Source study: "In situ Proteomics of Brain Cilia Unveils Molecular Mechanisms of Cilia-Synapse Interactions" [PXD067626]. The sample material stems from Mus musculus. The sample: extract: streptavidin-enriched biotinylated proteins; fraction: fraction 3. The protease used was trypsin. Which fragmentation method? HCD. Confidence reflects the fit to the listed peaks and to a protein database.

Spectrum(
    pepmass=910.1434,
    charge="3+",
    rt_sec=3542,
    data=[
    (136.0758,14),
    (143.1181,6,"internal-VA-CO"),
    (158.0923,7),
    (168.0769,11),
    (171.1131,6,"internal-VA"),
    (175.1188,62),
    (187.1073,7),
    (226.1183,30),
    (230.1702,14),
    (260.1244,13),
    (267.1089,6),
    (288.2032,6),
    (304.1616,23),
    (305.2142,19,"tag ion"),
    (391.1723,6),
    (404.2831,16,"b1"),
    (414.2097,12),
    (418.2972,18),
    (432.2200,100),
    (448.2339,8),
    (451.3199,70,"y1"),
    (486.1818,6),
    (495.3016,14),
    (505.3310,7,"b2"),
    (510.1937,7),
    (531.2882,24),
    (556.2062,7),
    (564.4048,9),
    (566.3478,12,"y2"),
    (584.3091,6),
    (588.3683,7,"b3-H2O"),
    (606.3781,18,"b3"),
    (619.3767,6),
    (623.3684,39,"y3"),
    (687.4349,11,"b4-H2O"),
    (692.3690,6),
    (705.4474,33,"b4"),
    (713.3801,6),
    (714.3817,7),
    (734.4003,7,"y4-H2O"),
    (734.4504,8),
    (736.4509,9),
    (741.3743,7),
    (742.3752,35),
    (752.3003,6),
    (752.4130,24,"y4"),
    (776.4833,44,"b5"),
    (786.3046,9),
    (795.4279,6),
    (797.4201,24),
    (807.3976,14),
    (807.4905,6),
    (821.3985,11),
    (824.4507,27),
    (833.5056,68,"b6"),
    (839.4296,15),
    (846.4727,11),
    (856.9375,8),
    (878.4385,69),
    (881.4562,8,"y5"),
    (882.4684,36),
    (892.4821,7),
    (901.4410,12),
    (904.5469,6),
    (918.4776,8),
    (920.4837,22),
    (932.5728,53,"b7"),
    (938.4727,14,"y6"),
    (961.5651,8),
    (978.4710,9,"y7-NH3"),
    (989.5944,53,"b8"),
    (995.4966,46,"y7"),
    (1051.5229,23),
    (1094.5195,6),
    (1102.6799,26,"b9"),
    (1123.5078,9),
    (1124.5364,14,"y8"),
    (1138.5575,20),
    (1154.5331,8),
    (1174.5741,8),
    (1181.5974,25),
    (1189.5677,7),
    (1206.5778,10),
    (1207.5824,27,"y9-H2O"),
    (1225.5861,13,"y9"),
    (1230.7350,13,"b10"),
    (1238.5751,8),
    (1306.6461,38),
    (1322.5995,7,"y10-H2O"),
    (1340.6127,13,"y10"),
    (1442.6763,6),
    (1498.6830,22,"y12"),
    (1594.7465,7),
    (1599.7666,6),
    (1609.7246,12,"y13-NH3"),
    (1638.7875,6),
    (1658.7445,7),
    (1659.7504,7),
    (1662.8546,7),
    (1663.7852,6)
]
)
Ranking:
* (tmtpro)-VTTVAGVGIQGTDTEGGEEGDK(tmtpro) (high, 99%)
Modifications: a TMTpro tag on the N-terminus and a TMTpro tag on K22 | Calculated mass: 2727.4060 Da | Precursor mass error: +0.9 ppm | Share of listed intensity explained: 41% | Bonds covered: 20 of 21 | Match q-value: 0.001 | Source protein: NHL repeat-containing protein 2 (Nhlrc2, Q8BZW8) | Position in protein: 311-332 | Taxon: Mus musculus | Neutral mass: 2727.408 Da